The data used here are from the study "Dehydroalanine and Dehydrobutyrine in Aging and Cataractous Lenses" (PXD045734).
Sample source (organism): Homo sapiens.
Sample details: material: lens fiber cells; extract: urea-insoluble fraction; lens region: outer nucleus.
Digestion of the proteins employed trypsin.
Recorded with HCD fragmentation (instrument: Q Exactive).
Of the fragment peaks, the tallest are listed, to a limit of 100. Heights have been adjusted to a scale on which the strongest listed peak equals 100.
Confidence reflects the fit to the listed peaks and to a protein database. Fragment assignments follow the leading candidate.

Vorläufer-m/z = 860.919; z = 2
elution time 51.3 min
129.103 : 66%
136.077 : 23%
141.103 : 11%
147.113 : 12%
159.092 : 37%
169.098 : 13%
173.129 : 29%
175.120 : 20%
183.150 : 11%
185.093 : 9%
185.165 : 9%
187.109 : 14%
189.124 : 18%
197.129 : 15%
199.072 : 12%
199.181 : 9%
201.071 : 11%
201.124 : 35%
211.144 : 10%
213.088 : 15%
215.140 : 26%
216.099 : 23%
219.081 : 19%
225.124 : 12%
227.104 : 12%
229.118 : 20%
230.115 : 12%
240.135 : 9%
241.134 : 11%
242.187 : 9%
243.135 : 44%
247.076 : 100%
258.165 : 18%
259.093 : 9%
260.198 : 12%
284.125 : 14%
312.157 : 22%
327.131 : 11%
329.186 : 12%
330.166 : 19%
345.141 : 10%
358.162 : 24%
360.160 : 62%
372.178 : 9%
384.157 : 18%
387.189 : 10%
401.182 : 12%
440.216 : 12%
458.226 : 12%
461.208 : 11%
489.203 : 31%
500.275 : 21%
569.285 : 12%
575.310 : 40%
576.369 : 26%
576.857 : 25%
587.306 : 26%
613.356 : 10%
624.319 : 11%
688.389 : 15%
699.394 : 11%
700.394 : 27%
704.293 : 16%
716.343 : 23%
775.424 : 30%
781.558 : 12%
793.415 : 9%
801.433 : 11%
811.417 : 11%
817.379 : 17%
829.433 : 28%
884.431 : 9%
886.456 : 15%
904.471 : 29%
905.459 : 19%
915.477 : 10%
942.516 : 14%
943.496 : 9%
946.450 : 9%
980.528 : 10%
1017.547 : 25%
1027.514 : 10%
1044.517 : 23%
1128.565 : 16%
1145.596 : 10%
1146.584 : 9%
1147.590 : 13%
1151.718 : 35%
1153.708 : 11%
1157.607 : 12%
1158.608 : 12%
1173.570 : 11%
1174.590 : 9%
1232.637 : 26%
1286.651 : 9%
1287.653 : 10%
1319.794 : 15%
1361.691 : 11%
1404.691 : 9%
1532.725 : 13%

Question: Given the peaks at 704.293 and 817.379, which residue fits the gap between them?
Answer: The spacing comes out at 113.086. That corresponds to leucine or isoleucine (L/I), residue mass 113.084.

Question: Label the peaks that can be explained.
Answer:
y2: 189.124
a2: 219.081
b2: 247.076
internal LES-18: 312.157
internal ESQ-18: 327.131
internal SQI: 329.186
internal LES: 330.166
internal ESQ: 345.141
internal DLE: 358.162
b3: 360.160
internal EEL: 372.178
internal KEE: 387.189
internal LESQ: 458.226
a4: 461.208
b4: 489.203
y9-18^2+: 500.275
y5: 575.310
y6: 688.389
b6: 704.293
y7: 775.424
b7: 817.379
y8-18: 886.456
y8: 904.471
y9: 1017.547
y10: 1145.596
y11: 1232.637
y12: 1361.691
b13: 1532.725

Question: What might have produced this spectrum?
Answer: MDLESQIESLKEELG (high)

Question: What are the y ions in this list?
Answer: y2, y5, y6, y7, y8, y9, y10, y11 and y12.

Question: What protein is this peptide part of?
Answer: Phakinin (BFSP2, Q13515), residues 221 to 235.